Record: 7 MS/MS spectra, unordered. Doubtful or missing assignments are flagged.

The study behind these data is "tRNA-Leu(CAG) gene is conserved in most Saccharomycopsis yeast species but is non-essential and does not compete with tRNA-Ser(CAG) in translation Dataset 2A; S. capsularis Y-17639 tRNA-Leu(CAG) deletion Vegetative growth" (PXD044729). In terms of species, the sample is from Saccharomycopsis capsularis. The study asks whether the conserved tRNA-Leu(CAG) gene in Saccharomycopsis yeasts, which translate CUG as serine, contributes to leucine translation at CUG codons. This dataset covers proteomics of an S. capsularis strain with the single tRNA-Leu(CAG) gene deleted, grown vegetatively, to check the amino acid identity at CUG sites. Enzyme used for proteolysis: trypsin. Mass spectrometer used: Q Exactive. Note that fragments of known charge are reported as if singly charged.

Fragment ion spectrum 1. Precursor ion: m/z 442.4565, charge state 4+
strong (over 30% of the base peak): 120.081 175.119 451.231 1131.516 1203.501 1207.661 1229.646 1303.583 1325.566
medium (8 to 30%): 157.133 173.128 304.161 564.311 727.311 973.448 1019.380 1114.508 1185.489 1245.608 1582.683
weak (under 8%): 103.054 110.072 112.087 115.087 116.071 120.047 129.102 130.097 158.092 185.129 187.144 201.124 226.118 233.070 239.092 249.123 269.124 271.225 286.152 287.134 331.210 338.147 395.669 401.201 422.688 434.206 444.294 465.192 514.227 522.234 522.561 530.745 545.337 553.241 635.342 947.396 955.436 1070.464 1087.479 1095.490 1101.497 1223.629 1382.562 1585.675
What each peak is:
mz,ion
112.087,Imm-R-NH3
120.081,Imm-F
157.133,a2
158.092,y1-NH3
175.119,y1
185.129,b2
226.118,y3++
286.152,y2-H2O
287.134,y2-NH3
304.161,y2
434.206,y3-NH3
451.231,y3
564.311,y4
1185.489,b11-H2O
1203.501,b11
1382.562,y11
1582.683,y13
Matches:
* AISIMNSFVSDIFER with a calcium ion in place of two protons (+37.947 Da) (unlocalised), probability 40%
Precursor neutral mass: 1765.797 Da

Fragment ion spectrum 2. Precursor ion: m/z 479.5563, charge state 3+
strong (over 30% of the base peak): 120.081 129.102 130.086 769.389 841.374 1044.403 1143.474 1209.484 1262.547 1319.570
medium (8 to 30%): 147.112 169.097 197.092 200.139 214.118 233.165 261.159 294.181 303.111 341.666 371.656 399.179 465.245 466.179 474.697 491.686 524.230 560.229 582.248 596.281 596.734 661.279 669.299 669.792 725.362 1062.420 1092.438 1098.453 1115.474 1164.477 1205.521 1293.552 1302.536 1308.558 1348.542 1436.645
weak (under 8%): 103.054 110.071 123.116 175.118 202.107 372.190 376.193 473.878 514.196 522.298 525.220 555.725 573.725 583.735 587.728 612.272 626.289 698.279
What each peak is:
mz,ion
120.081,Imm-F
129.102,y1-H2O
130.086,y1-NH3
147.112,y1
197.092,b2-NH3
214.118,b2
233.165,int IF-CO
261.159,int IF
294.181,y2
303.111,int MGN
465.245,y4
473.878,p-NH3+++
555.725,y9++
596.281,y5
612.272,y10++
669.299,y11++
841.374,b7
1092.438,y9-H2O
1143.474,b10
1205.521,y10-H2O
1319.570,y11-H2O
1436.645,p
Matches:
* VNIFLTDMGNFK + a calcium ion in place of two protons (+37.947 Da) (site open), probability 90%
Precursor neutral mass: 1435.647 Da

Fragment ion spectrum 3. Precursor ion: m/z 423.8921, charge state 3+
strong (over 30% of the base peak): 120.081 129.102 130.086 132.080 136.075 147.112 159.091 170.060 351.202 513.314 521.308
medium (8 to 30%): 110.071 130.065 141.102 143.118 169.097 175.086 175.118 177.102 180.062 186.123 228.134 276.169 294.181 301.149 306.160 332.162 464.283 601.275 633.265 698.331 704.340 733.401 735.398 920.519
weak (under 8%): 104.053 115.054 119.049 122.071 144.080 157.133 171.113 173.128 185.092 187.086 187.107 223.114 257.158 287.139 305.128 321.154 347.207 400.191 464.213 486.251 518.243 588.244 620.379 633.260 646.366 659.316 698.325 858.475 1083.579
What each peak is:
mz,ion
120.081,Imm-F
129.102,y1-H2O
130.086,y1-NH3
136.075,Imm-Y
143.118,int GL-CO
147.112,y1
159.091,Imm-W
171.113,int GL
228.134,int GLG
276.169,y2-H2O
294.181,y2
301.149,int K[+57.0215]D
351.202,y3
464.213,int YK[+57.0215]D
464.283,y4
518.243,b3-NH3
521.308,y5
620.379,y6
633.265,b4-NH3
735.398,y7
920.519,y8
1083.579,y9
Matches:
* WYK[+57.0215]DVGLGFK, probability 75%
Precursor neutral mass: 1268.654 Da

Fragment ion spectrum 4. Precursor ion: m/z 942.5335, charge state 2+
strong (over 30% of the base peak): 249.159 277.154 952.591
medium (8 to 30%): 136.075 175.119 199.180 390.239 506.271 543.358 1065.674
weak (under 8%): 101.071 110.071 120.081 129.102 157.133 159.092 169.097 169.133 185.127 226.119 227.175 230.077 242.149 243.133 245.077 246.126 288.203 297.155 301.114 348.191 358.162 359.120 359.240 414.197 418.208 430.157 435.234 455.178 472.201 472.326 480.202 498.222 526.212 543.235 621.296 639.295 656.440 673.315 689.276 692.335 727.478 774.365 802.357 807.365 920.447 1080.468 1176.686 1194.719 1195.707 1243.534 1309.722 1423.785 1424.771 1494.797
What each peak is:
mz,ion
101.071,Imm-Q
136.075,Imm-Y
157.133,int LA-CO
175.119,y1
185.127,int LA
226.119,int PQ
230.077,int NN[+0.9840]
243.133,int EL
245.077,int N[+0.9840]E
249.159,a2
277.154,b2
288.203,y2
297.155,int PQA
301.114,int ANN[+0.9840]
348.191,int YLA
358.162,int N[+0.9840]EL
359.120,int NN[+0.9840]E
359.240,y3
390.239,b3
414.197,int LANN[+0.9840]
430.157,int ANN[+0.9840]E
472.201,int NN[+0.9840]EL
472.326,y4
543.358,y5
656.440,y6
673.315,b6-NH3
727.478,y7
802.357,b7-NH3
952.591,y9
1065.674,y10
1194.719,y11
1423.785,y13
Matches:
* IYLANN[+0.9840]ELPQALALAIR, probability 90%
* IYLAN[+0.9840]NELPQALALAIR, probability 10%
The peaks do not settle the modification site.
Calculated monoisotopic mass: 1883.0516 Da | Mass error: +0.4 ppm | Bonds covered: 13 of 16 | Precursor neutral mass: 1883.052 Da

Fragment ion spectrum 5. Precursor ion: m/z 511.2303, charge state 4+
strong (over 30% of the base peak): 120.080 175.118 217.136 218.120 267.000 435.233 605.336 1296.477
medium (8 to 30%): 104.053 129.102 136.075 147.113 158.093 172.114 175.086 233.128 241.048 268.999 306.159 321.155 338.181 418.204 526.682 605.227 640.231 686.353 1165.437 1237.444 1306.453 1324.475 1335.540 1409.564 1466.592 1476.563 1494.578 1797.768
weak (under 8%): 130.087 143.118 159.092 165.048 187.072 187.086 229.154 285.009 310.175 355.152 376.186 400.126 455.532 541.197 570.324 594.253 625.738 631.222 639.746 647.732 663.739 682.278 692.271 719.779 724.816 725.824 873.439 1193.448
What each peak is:
mz,ion
104.053,Imm-M
120.080,Imm-F
136.075,Imm-Y
158.093,y1-NH3
175.118,y1
217.136,a2
218.120,y3++
321.155,y2-NH3
338.181,y2
418.204,y3-NH3
435.233,y3
605.336,y5
1237.444,b10
1296.477,a11
1324.475,b11
1466.592,a13
1476.563,b13-H2O
1494.578,b13
1797.768,y15
Matches:
* MIGNSEEFYQSLGLPYR + a calcium ion in place of two protons (+37.947 Da) (site open), probability 90%
Precursor neutral mass: 2040.892 Da

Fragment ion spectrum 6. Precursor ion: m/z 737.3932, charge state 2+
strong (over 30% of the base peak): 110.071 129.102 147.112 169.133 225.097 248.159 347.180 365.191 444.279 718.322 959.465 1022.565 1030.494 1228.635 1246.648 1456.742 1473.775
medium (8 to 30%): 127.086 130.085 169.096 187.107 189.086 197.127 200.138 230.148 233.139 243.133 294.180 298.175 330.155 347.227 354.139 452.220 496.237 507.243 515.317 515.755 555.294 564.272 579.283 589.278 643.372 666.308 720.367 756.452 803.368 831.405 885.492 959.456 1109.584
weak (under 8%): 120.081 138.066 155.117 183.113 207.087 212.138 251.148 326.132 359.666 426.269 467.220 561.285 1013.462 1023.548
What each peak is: none
Matches: no peptide assigned
Precursor neutral mass: 1472.772 Da

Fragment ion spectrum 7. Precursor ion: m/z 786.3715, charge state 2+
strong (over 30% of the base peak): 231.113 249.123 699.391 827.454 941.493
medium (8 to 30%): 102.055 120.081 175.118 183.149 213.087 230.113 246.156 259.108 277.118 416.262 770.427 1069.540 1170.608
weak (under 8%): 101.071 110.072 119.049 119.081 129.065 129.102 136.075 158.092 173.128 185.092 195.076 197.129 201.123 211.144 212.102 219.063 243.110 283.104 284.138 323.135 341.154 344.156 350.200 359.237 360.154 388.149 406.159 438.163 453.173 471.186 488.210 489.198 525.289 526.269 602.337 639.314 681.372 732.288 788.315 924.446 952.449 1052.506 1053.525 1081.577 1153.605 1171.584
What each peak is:
mz,ion
101.071,Imm-Q
110.072,Imm-H
120.081,Imm-F
158.092,y1-NH3
175.118,y1
246.156,y2
359.237,y3
416.262,y4
602.337,y5
699.391,y6
770.427,y7
827.454,y8
Matches:
* DFDTQHGAPWGLAR via the M+1 peak, probability 98%
Calculated monoisotopic mass: 1569.7324 Da | Bonds covered: 8 of 13 | Precursor neutral mass: 1570.728 Da (M+1 peak)